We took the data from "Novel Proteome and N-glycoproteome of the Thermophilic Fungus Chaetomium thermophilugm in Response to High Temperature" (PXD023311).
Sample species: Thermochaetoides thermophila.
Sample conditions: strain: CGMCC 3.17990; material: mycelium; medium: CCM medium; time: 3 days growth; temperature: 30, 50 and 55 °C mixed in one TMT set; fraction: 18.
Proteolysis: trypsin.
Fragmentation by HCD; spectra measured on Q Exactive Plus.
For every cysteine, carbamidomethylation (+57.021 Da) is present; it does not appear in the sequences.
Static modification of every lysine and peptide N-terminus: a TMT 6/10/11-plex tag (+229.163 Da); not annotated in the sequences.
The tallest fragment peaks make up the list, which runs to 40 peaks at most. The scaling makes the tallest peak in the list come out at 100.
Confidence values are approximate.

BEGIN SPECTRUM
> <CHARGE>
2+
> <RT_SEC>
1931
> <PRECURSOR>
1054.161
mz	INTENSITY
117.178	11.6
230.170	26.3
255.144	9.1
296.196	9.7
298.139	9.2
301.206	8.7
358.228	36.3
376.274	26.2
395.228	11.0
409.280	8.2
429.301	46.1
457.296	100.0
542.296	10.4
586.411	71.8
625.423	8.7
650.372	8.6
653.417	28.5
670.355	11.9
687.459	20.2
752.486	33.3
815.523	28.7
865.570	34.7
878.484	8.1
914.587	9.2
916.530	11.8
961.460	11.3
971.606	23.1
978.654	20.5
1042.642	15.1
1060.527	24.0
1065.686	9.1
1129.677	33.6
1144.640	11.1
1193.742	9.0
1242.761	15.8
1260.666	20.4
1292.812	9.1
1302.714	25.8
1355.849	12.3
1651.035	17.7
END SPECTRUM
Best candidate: AGVPVVLISAGVGATPLK - 99%
PTMs: only the fixed ones
Molecular formula: C92[13C]8H173N21[15N]2O25
Calculated mass: 2106.3182 Da
Protein match: nitric oxide dioxygenase (CTHT_0019520, G0S336)
Location: 274-291
Order taken from the database: P4-V5, G13-A14, P16-L17
Labelled peaks: b3 at 457.296 | y3 at 586.411 | a3 at 429.301 | b2 at 358.228 | b7 at 865.570 | y10 at 1129.677 | b6 at 752.486 | y6 at 815.523 | b5 at 653.417 | whole tag at 230.170 | y1 at 376.274 | y8 at 971.606 | b8 at 978.654 | y4 at 687.459 | y15 at 1651.035 | y11 at 1242.761 | y9 at 1042.642 | y12 at 1355.849 | internal-VPV at 296.196 | y7 at 914.587 | b12 at 1292.812 | b9 at 1065.686 | b11 at 1193.742 | a5 at 625.423 | b1 at 301.206 | internal-PVVL at 409.280